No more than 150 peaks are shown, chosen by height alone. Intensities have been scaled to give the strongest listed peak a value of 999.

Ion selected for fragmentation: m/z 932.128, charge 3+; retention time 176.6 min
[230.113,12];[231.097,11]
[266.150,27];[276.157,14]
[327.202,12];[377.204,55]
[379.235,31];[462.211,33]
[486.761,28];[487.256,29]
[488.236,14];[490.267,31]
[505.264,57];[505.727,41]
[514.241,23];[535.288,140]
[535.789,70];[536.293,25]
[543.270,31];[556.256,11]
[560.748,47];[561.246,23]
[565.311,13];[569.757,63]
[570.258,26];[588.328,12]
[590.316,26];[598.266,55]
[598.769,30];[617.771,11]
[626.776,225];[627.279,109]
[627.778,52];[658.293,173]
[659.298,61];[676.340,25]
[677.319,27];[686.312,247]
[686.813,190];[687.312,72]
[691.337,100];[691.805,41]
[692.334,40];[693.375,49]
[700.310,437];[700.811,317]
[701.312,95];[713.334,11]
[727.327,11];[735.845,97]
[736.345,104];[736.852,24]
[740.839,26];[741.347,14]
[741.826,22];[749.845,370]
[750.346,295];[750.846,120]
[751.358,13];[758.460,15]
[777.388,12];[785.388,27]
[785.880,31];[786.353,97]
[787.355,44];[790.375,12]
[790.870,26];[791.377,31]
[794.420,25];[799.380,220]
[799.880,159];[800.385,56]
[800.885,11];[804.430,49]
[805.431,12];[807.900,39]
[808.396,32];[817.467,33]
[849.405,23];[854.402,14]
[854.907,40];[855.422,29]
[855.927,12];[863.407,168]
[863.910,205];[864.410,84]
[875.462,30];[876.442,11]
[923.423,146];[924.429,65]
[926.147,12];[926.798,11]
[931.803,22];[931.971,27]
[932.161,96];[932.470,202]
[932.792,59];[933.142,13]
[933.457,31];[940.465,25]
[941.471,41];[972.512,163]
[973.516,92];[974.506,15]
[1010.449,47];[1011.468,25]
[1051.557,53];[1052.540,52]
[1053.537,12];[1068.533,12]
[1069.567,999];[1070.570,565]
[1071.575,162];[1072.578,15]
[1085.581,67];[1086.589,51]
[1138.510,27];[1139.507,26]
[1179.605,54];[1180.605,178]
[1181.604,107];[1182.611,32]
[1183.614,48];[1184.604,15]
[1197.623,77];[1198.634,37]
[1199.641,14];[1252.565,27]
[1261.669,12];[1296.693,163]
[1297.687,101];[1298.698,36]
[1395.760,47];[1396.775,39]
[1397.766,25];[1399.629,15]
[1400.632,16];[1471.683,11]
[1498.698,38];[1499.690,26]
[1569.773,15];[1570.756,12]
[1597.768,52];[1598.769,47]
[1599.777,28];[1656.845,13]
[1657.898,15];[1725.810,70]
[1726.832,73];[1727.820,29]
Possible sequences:
- RWAEDQHSQGGFVVQPPALWQTEK - 99%
Modified residues: none
Molecular formula: C126H184N36O37
Share of listed intensity explained: 79%
Bonds covered: 19 of 23
Precursor neutral mass: 2793.362 Da
Peaks accounted for: 276.157 y2, 377.204 y3, 505.264 y4, 691.337 y5, 804.430 y6, 875.462 y7, 972.512 y8, 486.761 y8^2, 1069.567 y9, 535.288 y9^2, 1197.623 y10, 1296.693 y11, 1395.760 y12, 543.270 b4, 658.293 b5, 786.353 b6, 923.423 b7, 462.211 b7^2, 1010.449 b8, 505.727 b8^2, 1138.510 b9, 569.757 b9^2, 598.266 b10^2, 1252.565 b11, 626.776 b11^2, 1399.629 b12, 700.310 b12^2, 1498.698 b13, 749.845 b13^2, 1597.768 b14, 799.380 b14^2, 1725.810 b15, 863.407 b15^2, 1052.540 b19^2, 487.256 y4-18, 488.236 y4-17, 1051.557 y9-18, 1179.605 y10-18, 1180.605 y10-17, 590.316 y10-18^2, 560.748 b9-18^2, 617.771 b11-18^2, 691.805 b12-17^2, 740.839 b13-18^2, 790.375 b14-18^2, 790.870 b14-17^2, 854.402 b15-18^2, 854.907 b15-17^2, 230.113 int. QT, 231.097 int. TE, 266.150 int. PPA, 327.202 int. VVQ, 379.235 int. PPAL, 565.311 int. PPALW, 693.375 int. PPALWQ, 535.789 y9^2 M+1, 536.293 y9^2 M+2, 561.246 b9-18^2 M+1, 570.258 b9^2 M+1, 598.769 b10^2 M+1, 627.279 b11^2 M+1, 627.778 b11^2 M+2, 659.298 b5 M+1, 700.811 b12^2 M+1, 701.312 b12^2 M+2, 741.347 b13-18^2 M+1, 750.346 b13^2 M+1, 750.846 b13^2 M+2, 787.355 b6 M+1, 791.377 b14-17^2 M+1, 799.880 b14^2 M+1, 800.385 b14^2 M+2, 800.885 b14^2 M+3, 805.431 y6 M+1, 863.910 b15^2 M+1, 864.410 b15^2 M+2, 924.429 b7 M+1, 973.516 y8 M+1, 1070.570 y9 M+1, 1071.575 y9 M+2, 1072.578 y9 M+3, 1139.507 b9 M+1, 1181.604 y10-17 M+1, 1182.611 y10-17 M+2, 1198.634 y10 M+1, 1199.641 y10 M+2, 1297.687 y11 M+1, 1298.698 y11 M+2, 1396.775 y12 M+1, 1400.632 b12 M+1, 1499.690 b13 M+1, 1598.769 b14 M+1, 1599.777 b14 M+2

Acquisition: The biological material was derived from Homo sapiens. The sample: material: high-grade serous ovarian tumour tissue; clinical group: high-grade serous ovarian cancer. The proteins were cleaved with trypsin. The data were collected using HCD fragmentation.